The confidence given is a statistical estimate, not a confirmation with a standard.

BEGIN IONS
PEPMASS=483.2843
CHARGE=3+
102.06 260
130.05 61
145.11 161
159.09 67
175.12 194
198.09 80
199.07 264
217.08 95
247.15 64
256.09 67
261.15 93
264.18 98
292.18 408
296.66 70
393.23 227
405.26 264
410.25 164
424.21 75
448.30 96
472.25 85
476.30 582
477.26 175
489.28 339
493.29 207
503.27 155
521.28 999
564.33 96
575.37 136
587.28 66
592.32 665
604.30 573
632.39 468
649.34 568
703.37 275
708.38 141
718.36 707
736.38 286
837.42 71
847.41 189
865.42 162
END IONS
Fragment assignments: 476.30: b3, 604.30: y5, 632.39: b5, 292.18: b1, 489.28: y4, 703.37: y6, 405.26: b2, 175.12: y1, 145.11: cleaved tag, 575.37: b4, 264.18: a1, 448.30: a3, 472.25: y4-NH3, 587.28: y5-NH3
Best hit: (itraq4)-FLAVGLVDNTVR
Confidence in the match: 0.99
Alternative assignments: none
Modifications: an iTRAQ 4-plex tag on the N-terminus | Calculated monoisotopic mass: 1446.8316 Da | Precursor mass error: -0.4 ppm | From protein: Splicing factor 3B subunit 3 (Sf3b3, Q921M3) | Protein positions: 604-615 | Taxon: Mus musculus | Observed mass: 1446.831 Da

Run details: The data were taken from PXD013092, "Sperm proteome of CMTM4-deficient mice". Organism of origin: Mus musculus. Sample conditions: material: sperm; itraq mix: Cmtm4 knockout and wild type. Digested with trypsin. Instrument = Q Exactive.